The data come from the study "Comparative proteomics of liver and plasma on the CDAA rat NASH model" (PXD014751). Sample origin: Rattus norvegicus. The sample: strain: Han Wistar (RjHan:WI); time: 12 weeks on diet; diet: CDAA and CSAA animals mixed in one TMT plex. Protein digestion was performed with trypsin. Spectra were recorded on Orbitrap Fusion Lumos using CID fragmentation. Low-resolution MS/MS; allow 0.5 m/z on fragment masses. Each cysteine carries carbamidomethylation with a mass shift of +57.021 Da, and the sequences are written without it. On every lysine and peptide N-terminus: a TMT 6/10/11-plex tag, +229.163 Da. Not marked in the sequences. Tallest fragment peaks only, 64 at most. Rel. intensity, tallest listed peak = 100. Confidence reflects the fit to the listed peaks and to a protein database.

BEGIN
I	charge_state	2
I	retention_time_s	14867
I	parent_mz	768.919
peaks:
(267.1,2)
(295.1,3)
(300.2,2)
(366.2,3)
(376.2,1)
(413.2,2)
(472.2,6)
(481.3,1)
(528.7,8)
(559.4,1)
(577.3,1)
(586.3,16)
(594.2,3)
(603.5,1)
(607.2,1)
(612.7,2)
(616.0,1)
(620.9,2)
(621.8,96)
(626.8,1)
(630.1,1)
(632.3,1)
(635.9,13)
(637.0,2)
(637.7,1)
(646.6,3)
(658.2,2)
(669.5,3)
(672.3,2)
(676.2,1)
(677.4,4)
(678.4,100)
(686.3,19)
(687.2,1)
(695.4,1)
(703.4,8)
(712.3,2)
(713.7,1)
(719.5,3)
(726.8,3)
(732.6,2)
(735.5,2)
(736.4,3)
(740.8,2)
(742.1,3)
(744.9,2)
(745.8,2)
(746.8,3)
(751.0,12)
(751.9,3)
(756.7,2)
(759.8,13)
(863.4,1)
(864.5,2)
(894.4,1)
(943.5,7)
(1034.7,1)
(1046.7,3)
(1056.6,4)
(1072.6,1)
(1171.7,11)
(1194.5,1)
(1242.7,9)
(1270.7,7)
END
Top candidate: VTEVDGLLDALY, good
PTMs: only the fixed ones
Chemical formula: C67[13C]4H114N13[15N]O23
Monoisotopic mass: 1535.8286 Da
Explained intensity: 13%
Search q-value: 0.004
Protein match: PYD and CARD domain containing (Pycard, G3V8L1)
Protein positions: 124-135
Species: Rattus norvegicus
Peptide ends: one end was not made by the enzyme
Residues the ladder does not order: V1-L7, L11-Y12
Ions assigned: 295.1 y2; 366.2 y3; 481.3 y4; 594.2 y5; 759.8 precursor-H2O²⁺; 943.5 b7; 1056.6 b8; 1171.7 b9; 1242.7 b10